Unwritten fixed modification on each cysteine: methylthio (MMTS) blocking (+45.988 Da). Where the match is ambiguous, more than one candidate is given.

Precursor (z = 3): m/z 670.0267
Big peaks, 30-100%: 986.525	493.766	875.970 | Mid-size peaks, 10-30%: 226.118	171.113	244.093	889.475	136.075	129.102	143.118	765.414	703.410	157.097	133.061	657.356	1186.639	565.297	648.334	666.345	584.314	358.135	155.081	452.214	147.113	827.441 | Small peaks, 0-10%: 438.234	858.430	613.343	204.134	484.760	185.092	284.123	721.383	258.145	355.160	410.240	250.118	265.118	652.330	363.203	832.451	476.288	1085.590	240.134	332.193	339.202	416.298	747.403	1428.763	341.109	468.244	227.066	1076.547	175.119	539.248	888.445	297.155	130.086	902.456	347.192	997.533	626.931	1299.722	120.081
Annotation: 129.102 is y1-H2O+, 130.086 is y1-NH3+, 143.118 is a2+, 147.113 is y1+, 155.081 is internal-PG, 157.097 is internal-SP-CO, 171.113 is b2+, 185.092 is internal-SP, 226.118 is internal-PQ, 240.134 is b3-H2O+, 244.093 is internal-GEG, 258.145 is b3+, 284.123 is internal-PGE, 355.160 is internal-PQE, 416.298 is y3+, 452.214 is internal-PPQE, 468.244 is internal-PQEI, 484.760 is y9-H2O++, 493.766 is y9++, 565.297 is internal-PPQEI, 584.314 is y16+++, 666.345 is internal-PPQEIT, 703.410 is y6+, 827.441 is y15++, 832.451 is y7+, 875.970 is y16++, 889.475 is y8+, 986.525 is y9+, 1085.590 is y10+, 1186.639 is y11+, 1299.722 is y12+, 1428.763 is y13+
Putative peptide: VASPPQEITVPGEGTELRK, probability 0.99
Modifications: none
Formula: C87H146N24O30
Backbone bonds with an ion: 13 of 18
From protein: DUF3700 domain-containing protein (AXG93_1593s1030, A0A176WNU6)
Observed mass: 2007.058 Da

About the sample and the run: Sample from Marchantia polymorpha. Digestion was done with trypsin. Instrument = Orbitrap Exploris 480; fragmentation = HCD.